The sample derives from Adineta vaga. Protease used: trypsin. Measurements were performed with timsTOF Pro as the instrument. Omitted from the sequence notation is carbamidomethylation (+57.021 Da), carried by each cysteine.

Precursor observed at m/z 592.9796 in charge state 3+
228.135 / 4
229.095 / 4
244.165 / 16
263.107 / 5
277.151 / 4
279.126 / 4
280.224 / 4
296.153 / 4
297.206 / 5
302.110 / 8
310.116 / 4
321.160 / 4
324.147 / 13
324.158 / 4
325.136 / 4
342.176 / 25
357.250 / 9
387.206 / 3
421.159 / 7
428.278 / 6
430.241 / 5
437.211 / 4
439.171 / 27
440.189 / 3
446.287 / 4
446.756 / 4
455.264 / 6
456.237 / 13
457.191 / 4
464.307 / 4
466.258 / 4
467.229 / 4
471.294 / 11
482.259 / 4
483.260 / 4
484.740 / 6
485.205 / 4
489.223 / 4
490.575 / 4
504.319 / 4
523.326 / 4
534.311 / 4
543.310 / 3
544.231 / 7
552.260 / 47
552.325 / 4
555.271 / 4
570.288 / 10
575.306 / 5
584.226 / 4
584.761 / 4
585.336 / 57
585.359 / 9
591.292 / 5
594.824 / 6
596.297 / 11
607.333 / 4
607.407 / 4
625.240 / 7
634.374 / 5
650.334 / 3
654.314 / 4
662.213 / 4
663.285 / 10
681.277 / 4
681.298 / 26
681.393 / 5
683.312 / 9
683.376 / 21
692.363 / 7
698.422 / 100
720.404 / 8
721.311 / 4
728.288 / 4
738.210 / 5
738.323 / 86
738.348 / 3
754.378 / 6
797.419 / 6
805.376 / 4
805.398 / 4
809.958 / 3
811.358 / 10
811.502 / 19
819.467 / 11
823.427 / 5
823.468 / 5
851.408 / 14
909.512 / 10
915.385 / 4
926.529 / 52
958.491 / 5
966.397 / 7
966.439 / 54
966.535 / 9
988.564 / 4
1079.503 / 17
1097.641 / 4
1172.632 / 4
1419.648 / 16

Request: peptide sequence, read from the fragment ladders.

Given a precursor m/z of 592.9796 and a charge of 3+, the neutral mass equals 1775.917 Da.

y ladder, read from the C-terminal end, beginning with water plus a proton (19.018):
y2 244.165: +225.147 = a gap consistent with K + P
y3 357.250: +113.085 = L/I
y4 471.294: +114.044 = N
y5 585.336: +114.042 = N
y6 698.422: +113.086 = L/I
y7 811.502: +113.080 = L/I
y8 926.529: +115.027 = D
Remaining mass between the last y ion and MH+: 850.40 = an open gap

We read the b series from the N-terminus, starting from a proton (1.007):
b2 324.147: +323.140 = a gap consistent with H + W
b3 439.171: +115.024 = D
b4 552.260: +113.089 = L/I
b5 681.298: +129.038 = E
b6 738.323: +57.025 = G
b7 851.408: +113.085 = L/I
b8 966.439: +115.031 = D

These singly charged ions give only part of the sequence: <gap 323.140>DLEGLDLLNNL<gap 225.147>. Leu and Ile weigh the same, so both are written L.

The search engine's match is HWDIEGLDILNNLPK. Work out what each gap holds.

- HW: calculated 323.138, observed 323.140
- PK: calculated 225.148, observed 225.147
Its calculated mass is 1775.921 Da, and the precursor gives 1775.917.

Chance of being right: 0.99
Fragment assignments:
| m/z | ion |
|---|---|
| 244.165 | y2 |
| 357.250 | y3 |
| 471.294 | y4 |
| 585.336 | y5 |
| 698.422 | y6 |
| 811.502 | y7 |
| 926.529 | y8 |
| 324.147 | b2 |
| 439.171 | b3 |
| 552.260 | b4 |
| 681.298 | b5 |
| 738.323 | b6 |
| 851.408 | b7 |
| 966.439 | b8 |
| 1079.503 | b9 |
| 681.393 | y6-NH3 |
| 909.512 | y8-NH3 |
| 455.264 | y8-NH3++ |
| 421.159 | b3-H2O |
| 663.285 | b5-H2O |
| 296.153 | a2 |
| 228.135 | int LN |
| 229.095 | int NN |
| 342.176 | int LNN |